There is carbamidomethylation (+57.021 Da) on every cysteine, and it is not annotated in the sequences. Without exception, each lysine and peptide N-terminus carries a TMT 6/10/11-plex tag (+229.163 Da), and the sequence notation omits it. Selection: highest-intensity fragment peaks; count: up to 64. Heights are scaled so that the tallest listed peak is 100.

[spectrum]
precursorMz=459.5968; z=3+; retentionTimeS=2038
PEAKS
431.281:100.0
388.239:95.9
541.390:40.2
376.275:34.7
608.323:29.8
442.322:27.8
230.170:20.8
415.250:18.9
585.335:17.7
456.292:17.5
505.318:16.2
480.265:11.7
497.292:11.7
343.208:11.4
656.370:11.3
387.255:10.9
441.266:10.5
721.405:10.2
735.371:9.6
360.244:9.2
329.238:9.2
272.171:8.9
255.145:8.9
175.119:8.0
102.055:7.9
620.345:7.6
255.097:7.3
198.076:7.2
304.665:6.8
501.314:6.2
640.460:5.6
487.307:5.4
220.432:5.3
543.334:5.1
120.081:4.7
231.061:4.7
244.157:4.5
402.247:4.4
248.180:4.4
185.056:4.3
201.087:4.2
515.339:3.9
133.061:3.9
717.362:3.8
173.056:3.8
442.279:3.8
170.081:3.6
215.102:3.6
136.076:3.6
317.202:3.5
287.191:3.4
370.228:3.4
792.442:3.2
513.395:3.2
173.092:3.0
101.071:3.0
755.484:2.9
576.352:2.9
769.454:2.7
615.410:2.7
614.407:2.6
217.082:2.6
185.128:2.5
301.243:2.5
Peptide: SYQLAELAPR [almost certain]
PTMs: only the fixed ones
Chemical formula: C59[13C]4H102N15[15N]O18
Precursor error: +1.7 ppm
Intensity explained: 25%
Backbone bonds with an ion: 9 of 9
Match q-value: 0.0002
From protein: Amidophosphoribosyltransferase (purF, A0A6P1ZEC1)
Protein positions: 230-239
Observed mass: 1375.769 Da
Order taken from the database: none
What each peak is: {"175.119": "y_1 +R", "272.171": "y_2 +P", "343.208": "y_3 +A", "456.292": "y_4 +L", "585.335": "y_5 +E", "656.370": "y_6 +A", "769.454": "y_7 +L", "317.202": "b_1 +S", "480.265": "b_2 +Y", "608.323": "b_3 +Q", "721.405": "b_4 +L", "792.442": "b_5 +A", "255.145": "y_2-NH3", "101.071": "imm Q", "102.055": "imm E", "136.076": "imm Y", "230.170": "tag ion"}
Likely interfering peptide: VLVVDDEK (3+), giving y_1 376.275, b_2 442.322, y_2 505.318, b_3 541.390, y_3 620.345, b_4 640.460, y_4 735.371, b_5 755.484

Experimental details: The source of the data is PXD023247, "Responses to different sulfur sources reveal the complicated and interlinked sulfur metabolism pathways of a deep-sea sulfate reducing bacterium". The material is from Oceanidesulfovibrio marinus. Sample conditions: run type: fraction series; strain: CS1; material: cells. Protease for the digest: trypsin. The instrument in this experiment was Q Exactive Plus; ions were fragmented by HCD.